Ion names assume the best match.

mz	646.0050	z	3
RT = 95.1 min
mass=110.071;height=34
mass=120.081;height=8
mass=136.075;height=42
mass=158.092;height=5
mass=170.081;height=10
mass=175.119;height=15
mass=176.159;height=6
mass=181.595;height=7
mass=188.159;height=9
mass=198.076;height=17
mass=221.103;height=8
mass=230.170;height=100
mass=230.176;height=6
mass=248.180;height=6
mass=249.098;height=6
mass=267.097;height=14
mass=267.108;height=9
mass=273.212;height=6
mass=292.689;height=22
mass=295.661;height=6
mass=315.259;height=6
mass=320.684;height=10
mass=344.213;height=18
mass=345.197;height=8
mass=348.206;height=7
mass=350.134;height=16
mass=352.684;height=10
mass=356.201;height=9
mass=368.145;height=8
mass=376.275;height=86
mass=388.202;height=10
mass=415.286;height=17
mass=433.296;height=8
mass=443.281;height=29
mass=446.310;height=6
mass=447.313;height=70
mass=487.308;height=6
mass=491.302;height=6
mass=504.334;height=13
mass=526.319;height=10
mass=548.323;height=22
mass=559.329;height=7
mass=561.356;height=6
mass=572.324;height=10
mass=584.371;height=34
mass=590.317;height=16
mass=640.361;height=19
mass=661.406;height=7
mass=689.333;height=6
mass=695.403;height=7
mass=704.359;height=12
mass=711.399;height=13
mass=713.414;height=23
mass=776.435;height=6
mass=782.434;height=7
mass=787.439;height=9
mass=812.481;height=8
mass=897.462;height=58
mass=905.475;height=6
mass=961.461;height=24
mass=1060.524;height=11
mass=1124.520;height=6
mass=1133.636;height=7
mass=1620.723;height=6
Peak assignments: 376.275 [y1+], 447.313 [y2+], 584.371 [y3+], 292.689 [y3++], 713.414 [y4+], 812.481 [y5+], 344.213 [b1+], 443.281 [b2+], 590.317 [b3+], 704.359 [b4+], 961.461 [b7+], 1124.520 [b8+], 695.403 [y4-H2O+], 348.206 [y4-H2O++], 526.319 [b3-CH4SO+], 640.361 [b4-CH4SO+], 711.399 [b5-CH4SO+], 782.434 [b6-CH4SO+], 897.462 [b7-CH4SO+], 1060.524 [b8-CH4SO+], 415.286 [a2+], 249.098 [int. EH-H2O], 267.108 [int. EH], 350.134 [int. ADY], 110.071 [Imm-H], 136.075 [Imm-Y], 230.170 [whole tag]
ID: (tmt)-NVM(ox)NAADYVEHAK(tmt), 99%
Formula: C78[13C]8H136N20[15N]2O26S; Monoisotopic mass: 1934.9926 Da; Error: +0.3 ppm; Backbone bonds with an ion: 10 of 12; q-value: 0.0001

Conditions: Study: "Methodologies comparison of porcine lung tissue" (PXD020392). The origin of the sample is Sus scrofa domesticus. Experimental condition: material: lung tissue; tmt mix: control and hydrogen sulfide inhalation lung samples; fraction: fraction 4. Protease for the digest: trypsin. Instrument: Orbitrap Fusion Lumos; fragmentation: HCD.